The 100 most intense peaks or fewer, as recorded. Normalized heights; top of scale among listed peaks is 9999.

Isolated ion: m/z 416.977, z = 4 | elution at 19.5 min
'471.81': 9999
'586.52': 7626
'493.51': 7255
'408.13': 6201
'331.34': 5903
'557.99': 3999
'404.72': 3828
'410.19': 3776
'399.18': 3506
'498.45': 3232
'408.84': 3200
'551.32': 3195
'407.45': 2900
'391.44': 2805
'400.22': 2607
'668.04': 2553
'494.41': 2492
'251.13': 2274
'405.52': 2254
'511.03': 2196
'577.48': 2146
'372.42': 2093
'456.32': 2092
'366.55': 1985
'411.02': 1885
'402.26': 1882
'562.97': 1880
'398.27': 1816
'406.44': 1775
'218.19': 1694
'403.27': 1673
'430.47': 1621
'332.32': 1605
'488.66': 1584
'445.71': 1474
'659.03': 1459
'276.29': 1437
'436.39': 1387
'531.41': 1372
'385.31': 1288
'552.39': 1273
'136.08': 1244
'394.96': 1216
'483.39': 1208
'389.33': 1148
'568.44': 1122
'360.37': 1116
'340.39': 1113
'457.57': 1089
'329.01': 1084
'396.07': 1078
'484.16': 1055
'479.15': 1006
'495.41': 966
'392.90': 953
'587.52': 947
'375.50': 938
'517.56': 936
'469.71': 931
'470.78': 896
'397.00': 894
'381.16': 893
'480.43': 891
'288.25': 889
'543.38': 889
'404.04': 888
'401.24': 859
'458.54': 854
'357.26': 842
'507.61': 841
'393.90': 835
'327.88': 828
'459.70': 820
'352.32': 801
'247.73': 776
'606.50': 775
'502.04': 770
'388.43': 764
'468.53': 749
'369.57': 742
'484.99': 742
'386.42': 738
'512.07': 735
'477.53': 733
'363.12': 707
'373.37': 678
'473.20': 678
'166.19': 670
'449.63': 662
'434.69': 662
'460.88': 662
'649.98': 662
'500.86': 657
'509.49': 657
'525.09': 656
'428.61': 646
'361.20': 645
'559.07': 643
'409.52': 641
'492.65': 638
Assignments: 218.19 y2 +AK, 331.34 y3 +L, 551.32 y5 +GY, 398.27 b3 +LRK, 493.51 b8++, 557.99 b9++ +E, 586.52 b10++ +G, 668.04 b11++ +Y, 509.49 b4-H2O, 136.08 imm. Y, 552.39 y5 13C
Call: LRKEELSEEGYLAK
Confidence in the match: very strong
Chemical formula: C73H121N19O25 | Backbone bonds with an ion: 6 of 13 | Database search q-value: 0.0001 | Protein: DNA (cytosine-5)-methyltransferase 1 (DNMT1, P26358) | Species: Homo sapiens | Measured neutral mass: 1663.879 Da | Stretches of unproven order: L1-K3, E4-E8, A13-K14

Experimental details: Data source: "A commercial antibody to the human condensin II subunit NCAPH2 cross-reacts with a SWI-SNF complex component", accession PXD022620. Species: Homo sapiens. The sample: extract: on-bead tryptic digest of immunoprecipitate; method: Orbitrap Fusion Lumos, 50 cm C18 column. Peptides were produced with trypsin as the protease. For these spectra the fragmentation method was CID. Fragment masses are of low resolution, good to about 0.5 m/z.